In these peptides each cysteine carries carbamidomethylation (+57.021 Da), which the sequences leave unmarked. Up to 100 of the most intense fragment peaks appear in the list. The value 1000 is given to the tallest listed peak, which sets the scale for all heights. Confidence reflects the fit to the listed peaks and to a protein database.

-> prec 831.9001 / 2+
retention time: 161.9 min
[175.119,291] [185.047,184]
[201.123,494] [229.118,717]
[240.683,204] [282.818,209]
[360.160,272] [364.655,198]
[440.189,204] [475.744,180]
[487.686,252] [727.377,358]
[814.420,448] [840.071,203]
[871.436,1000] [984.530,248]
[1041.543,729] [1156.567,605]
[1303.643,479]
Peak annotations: 175.12 y1 +R, 727.38 y6, 814.42 y7 +S, 871.44 y8 +G, 984.53 y9 +L, 1041.54 y10 +G, 1156.57 y11 +D, 1303.64 y12 +F, 229.12 b2 +DL, 360.16 b3 +M, 201.12 a2, 440.19 internal SSQH
Peptide: DLMFDGLGSSSQHIR (confidence 0.99)
Calculated monoisotopic mass: 1661.7832 Da
Mass error: +1.5 ppm
Share of listed intensity explained: 80%
Backbone bonds with an ion: 9 of 14
From protein: Extra-cytoplasmic Solute Receptor (bug, Q1LJK7)
Location: 213-227
Specificity: one end was not made by the enzyme
Stretches of unproven order: D1-L2, S10-I14

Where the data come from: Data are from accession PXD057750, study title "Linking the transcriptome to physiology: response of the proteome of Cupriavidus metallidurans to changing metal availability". The origin of the sample is Cupriavidus metallidurans CH34. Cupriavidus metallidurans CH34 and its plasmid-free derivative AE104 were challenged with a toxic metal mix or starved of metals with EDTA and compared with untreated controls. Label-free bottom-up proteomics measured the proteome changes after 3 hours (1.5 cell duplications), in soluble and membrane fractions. The sample: medium: Tris-buffered mineral salt medium with sodium gluconate. Protein digestion was performed with trypsin. How were the spectra acquired? On Orbitrap Exploris 480, using HCD.